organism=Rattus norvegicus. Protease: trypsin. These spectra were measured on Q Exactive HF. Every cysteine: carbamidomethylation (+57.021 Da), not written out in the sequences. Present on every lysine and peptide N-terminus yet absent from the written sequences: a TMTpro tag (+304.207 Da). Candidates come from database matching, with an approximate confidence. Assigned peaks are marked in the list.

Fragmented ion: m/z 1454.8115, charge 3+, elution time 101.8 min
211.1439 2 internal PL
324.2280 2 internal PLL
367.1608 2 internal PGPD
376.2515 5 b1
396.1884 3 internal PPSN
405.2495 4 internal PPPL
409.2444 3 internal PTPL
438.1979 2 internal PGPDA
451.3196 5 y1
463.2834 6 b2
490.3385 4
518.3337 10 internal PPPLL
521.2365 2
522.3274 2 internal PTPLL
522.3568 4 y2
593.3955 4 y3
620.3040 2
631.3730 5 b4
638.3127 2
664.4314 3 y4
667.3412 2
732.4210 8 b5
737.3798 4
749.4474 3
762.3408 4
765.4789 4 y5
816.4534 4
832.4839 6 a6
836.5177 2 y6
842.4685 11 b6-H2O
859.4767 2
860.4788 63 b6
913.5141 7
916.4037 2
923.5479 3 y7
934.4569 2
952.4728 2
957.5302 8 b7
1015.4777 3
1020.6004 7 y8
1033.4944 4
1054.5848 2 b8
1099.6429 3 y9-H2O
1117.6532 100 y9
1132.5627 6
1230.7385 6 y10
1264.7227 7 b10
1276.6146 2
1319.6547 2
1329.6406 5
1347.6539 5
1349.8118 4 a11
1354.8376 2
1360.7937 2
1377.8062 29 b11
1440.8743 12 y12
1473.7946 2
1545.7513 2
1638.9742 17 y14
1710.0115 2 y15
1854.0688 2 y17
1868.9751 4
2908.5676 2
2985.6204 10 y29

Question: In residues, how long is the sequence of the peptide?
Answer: Residue count: 40.

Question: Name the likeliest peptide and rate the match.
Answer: ASPATQPPPLLPPSNPGPDATVVGSAPTPLLPPSATAAAK
Reliability: very high

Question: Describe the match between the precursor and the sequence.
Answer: The deviation from the calculated m/z of 1454.8117 is -0.1 ppm.